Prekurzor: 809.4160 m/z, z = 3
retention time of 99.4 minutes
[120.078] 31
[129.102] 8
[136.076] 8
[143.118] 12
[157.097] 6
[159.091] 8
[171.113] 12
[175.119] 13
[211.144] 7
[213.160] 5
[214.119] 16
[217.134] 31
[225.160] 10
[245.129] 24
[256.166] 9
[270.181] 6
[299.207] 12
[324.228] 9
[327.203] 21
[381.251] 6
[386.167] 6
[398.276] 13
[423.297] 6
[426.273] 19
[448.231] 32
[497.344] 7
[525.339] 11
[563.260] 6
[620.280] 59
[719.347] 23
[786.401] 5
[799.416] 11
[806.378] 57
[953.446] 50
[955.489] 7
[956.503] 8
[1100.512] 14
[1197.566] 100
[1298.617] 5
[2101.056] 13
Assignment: GLVGVVLSTSGGTTPFFSVGDSWR
Confidence: 0.99
Theoretical neutral mass: 2425.2278 Da; Error: -0.7 ppm; Intensity explained: 84%; Bonds covered: 15 of 23; Species: Candidatus Methylomirabilis
Fragment ions:
175.119,y1 +R
448.231,y3 +SW
563.260,y4 +D
620.280,y5 +G
719.347,y6 +V
806.378,y7 +S
953.446,y8 +F
1100.512,y9 +F
1197.566,y10 +P
1298.617,y11 +T
171.113,b2 +GL
270.181,b3 +V
327.203,b4 +G
426.273,b5 +V
525.339,b6 +V
143.118,a2
299.207,a4
398.276,a5
497.344,a6
129.102,int VG-CO
157.097,int VG
213.160,int LV
217.134,int PF-CO
245.129,int PF
256.166,int VGV
120.078,imm F
159.091,imm W

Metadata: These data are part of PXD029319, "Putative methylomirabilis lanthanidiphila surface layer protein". The sample comes from Candidatus Methylomirabilis lanthanidiphila. The study asks what gives Methylomirabilis lanthanidiphila its polygonal cell shape and identifies its surface layer (S-layer) protein. S-layer patches were enriched from an anaerobic methane-oxidizing bioreactor enrichment culture by SDS boiling and ultracentrifugation, then digested in solution and analysed by shotgun proteomics, including a check for glycosylation. Sample details: material: enriched S-layer patches from bioreactor enrichment culture; medium: nitrite mineral medium with methane; extract: S-layer enrichment (SDS boiling, ultracentrifugation). Proteolysis: trypsin. Data were collected on Q Exactive.